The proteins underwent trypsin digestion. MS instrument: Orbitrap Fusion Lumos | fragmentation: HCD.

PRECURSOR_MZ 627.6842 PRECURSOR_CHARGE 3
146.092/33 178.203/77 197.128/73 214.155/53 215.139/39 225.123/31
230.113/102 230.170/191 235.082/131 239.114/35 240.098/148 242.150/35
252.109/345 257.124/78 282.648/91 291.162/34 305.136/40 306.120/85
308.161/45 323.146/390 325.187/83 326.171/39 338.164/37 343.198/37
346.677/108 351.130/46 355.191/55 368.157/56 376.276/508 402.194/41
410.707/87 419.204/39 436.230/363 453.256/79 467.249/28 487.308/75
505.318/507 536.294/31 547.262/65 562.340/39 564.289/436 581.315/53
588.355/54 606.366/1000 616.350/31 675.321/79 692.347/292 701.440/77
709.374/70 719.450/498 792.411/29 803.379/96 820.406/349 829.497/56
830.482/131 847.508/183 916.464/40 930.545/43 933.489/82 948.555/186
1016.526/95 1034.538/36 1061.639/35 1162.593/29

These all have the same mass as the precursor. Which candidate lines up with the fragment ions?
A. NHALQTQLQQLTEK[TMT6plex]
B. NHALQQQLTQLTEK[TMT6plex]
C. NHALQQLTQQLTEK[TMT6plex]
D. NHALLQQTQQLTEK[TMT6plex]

B fits best. Matched b and y fragment ions: 12 for A, 20 for B, 14 for C and 10 for D.

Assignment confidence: firm
Peak identities: LT-H2O internal 197.128 | LQ-CO internal 214.155 | LT internal 215.139 | TQ internal 230.113 | intact tag 230.170 | b(2)-NH3 235.082 | LQ internal 242.150 | b(2) 252.109 | QQ internal 257.124 | b(5)++ 282.648 | b(3)-H2O 305.136 | b(3)-NH3 306.120 | b(3) 323.146 | QLT-H2O internal 325.187 | b(6)-NH3++ 338.164 | QLT internal 343.198 | b(6)++ 346.677 | y(1) 376.276 | b(7)-NH3++ 402.194 | b(7)++ 410.707 | b(4)-NH3 419.204 | b(4) 436.230 | b(8)++ 467.249 | y(2)-H2O 487.308 | y(2) 505.318 | a(5) 536.294 | b(5)-NH3 547.262 | b(5) 564.289 | y(3)-H2O 588.355 | y(3) 606.366 | b(6)-NH3 675.321 | b(6) 692.347 | y(4)-H2O 701.440 | y(4) 719.450 | a(7) 792.411 | b(7)-NH3 803.379 | b(7) 820.406 | y(5)-H2O 829.497 | y(5)-NH3 830.482 | y(5) 847.508 | b(8)-NH3 916.464 | y(6)-H2O 930.545 | b(8) 933.489 | y(6) 948.555 | b(9)-H2O 1016.526 | b(9) 1034.538 | y(7) 1061.639 | b(10) 1162.593